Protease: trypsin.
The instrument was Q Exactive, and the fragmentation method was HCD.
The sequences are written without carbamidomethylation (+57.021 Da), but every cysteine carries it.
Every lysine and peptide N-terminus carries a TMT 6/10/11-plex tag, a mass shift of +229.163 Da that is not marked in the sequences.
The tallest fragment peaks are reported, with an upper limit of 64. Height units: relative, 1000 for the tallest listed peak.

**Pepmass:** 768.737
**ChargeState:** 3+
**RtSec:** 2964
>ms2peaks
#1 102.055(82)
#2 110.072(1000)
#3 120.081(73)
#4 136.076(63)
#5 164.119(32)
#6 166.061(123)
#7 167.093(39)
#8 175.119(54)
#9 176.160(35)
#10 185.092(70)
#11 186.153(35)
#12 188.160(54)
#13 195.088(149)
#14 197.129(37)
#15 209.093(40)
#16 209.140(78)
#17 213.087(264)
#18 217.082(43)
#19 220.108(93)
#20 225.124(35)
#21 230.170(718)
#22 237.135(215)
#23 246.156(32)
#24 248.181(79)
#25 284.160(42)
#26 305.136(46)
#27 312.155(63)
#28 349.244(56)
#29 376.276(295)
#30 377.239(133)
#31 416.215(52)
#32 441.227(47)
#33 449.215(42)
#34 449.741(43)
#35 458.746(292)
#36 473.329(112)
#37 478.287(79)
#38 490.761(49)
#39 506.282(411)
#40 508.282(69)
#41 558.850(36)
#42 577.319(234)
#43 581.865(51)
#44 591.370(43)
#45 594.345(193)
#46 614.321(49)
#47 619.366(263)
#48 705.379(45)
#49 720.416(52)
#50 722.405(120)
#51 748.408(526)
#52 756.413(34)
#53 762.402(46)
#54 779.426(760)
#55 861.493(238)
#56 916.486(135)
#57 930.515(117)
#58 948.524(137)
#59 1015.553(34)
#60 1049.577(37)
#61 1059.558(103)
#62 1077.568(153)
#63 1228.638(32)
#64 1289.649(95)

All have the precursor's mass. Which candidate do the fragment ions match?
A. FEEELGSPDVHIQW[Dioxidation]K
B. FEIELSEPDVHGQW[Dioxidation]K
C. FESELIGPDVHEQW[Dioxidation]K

Select B (FEIELSEPDVHGQW[Dioxidation]K).

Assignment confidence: 90%
Peak identities:
| m/z | ion |
|---|---|
| 376.276 | y1 |
| 594.345 | y2 |
| 722.405 | y3 |
| 779.426 | y4 |
| 916.486 | y5 |
| 458.746 | y5++ |
| 1015.553 | y6 |
| 508.282 | y6++ |
| 614.321 | y8++ |
| 377.239 | b1 |
| 506.282 | b2 |
| 619.366 | b3 |
| 748.408 | b4 |
| 861.493 | b5 |
| 948.524 | b6 |
| 1077.568 | b7 |
| 1289.649 | b9 |
| 577.319 | y2-NH3 |
| 705.379 | y3-NH3 |
| 762.402 | y4-NH3 |
| 930.515 | b6-H2O |
| 1059.558 | b7-H2O |
| 349.244 | a1 |
| 478.287 | a2 |
| 591.370 | a3 |
| 720.416 | a4 |
| 1049.577 | a7 |
| 167.093 | int HG-CO |
| 185.092 | int PD-CO |
| 195.088 | int HG |
| 209.140 | int VH-CO |
| 213.087 | int PD |
| 217.082 | int SE |
| 237.135 | int VH |
| 312.155 | int PDV |
| 449.215 | int PDVH |
| 102.055 | imm(E) |
| 110.072 | imm(H) |
| 120.081 | imm(F) |
| 230.170 | intact tag |